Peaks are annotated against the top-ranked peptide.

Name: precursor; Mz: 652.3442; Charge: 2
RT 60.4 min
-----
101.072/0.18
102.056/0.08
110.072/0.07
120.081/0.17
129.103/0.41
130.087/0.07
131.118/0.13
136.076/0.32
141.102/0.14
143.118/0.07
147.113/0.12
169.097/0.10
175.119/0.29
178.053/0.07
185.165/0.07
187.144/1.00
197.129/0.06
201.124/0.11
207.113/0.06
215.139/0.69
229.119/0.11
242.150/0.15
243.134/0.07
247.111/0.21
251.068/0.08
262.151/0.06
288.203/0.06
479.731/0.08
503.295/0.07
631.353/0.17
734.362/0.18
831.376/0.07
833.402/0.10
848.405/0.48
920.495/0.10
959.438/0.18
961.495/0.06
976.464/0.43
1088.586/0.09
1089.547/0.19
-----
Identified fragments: 175.119 y1, 288.203 y2, 503.295 y4, 631.353 y6, 734.362 y7, 848.405 y8, 976.464 y9, 1089.547 y10, 215.139 b2, 831.376 y8-NH3, 959.438 y9-NH3, 479.731 y9-H2O²⁺, 197.129 b2-H2O, 187.144 a2, 242.150 internal IQ, 101.072 Imm-Q
Putative IDs:
#1 TLIQNCGANTIR	99%
Matched intensity: 60% | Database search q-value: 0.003 | Neutral mass: 1302.674 Da | Residues whose order the peaks leave open: T1-L2, G7-A8, N9-T10

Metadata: Proteolytic enzyme: trypsin. Which instrument and fragmentation? Q Exactive and HCD.